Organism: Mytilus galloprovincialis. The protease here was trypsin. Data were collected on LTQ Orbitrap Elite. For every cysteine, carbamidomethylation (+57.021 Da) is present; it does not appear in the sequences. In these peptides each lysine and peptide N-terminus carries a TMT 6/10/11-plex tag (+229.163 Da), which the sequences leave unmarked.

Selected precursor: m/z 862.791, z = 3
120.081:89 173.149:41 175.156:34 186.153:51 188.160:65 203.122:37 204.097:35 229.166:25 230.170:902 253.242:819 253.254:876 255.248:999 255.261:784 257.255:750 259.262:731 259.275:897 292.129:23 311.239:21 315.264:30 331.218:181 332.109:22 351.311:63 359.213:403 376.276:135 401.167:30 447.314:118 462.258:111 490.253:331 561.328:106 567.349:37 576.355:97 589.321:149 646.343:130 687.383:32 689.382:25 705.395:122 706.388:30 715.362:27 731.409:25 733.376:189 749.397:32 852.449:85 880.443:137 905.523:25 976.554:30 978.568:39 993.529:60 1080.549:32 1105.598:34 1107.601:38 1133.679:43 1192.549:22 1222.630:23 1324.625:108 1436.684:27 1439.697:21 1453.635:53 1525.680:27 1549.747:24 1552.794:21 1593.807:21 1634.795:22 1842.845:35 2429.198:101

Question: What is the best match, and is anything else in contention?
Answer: EMVGSFLSEDEAKEEAK
Confidence in the match: 99%

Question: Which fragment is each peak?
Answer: 376.276 y1 +K | 447.314 y2 +A | 576.355 y3 +E | 705.395 y4 +E | 1133.679 y6 +AK | 567.349 y6++ | 689.382 y8++ +DE | 359.213 b1 +E | 490.253 b2 +M | 589.321 b3 +V | 646.343 b4 +G | 733.376 b5 +S | 880.443 b6 +F | 993.529 b7 +L | 1080.549 b8 +S | 1324.625 b10 +ED | 687.383 y4-H2O | 715.362 b5-H2O | 331.218 a1 | 462.258 a2 | 561.328 a3 | 852.449 a6 | 292.129 internal GSF | 332.109 internal SED | 120.081 immonium F | 230.170 whole tag

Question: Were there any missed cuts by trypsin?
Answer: The sequence shows 1: after K13.

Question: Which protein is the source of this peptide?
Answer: Cytochrome c domain-containing protein (MGAL_10B032377, A0A8B6FTB7), residues 114 to 130.

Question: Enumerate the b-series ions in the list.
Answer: b1, b2, b3, b4, b5, b6, b7, b8 and b10.

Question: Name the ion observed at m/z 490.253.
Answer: Ion b2 is the peak at m/z 490.253: the first 2 residues (EM), charge 1+.